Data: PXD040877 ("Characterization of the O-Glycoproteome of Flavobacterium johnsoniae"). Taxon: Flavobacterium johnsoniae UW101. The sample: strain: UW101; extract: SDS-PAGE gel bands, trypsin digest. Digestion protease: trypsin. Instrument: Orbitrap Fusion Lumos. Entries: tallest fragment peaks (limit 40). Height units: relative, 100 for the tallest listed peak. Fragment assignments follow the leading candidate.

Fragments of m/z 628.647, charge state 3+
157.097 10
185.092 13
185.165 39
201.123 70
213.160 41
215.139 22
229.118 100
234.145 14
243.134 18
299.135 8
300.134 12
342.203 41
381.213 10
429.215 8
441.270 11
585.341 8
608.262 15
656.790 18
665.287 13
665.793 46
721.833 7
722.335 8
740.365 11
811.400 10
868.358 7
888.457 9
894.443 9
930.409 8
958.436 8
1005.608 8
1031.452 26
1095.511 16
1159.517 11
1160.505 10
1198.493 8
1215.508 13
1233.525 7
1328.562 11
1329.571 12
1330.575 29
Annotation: y9 = 1233.525, y10 +P = 1330.575, y10^2 = 665.793, y11^2 +L = 722.335, b2 +VE = 229.118, b3 +L = 342.203, b4 +V = 441.270, y4-NH3^2 = 300.134, y9-H2O = 1215.508, y9-H2O^2 = 608.262, y10-H2O^2 = 656.790, a2 = 201.123, int. LV-CO = 185.165, int. LV = 213.160, int. EL-CO = 215.139, int. EL = 243.134
Proposed peptide: VELVLPWTDNTHNW(diox)K (15%); alternatively VELVLPW(diox)TDNTHNWK (10%); alternatively VEIVLPW(diox)TDNTHNWK (10%); alternatively something unlisted (65%)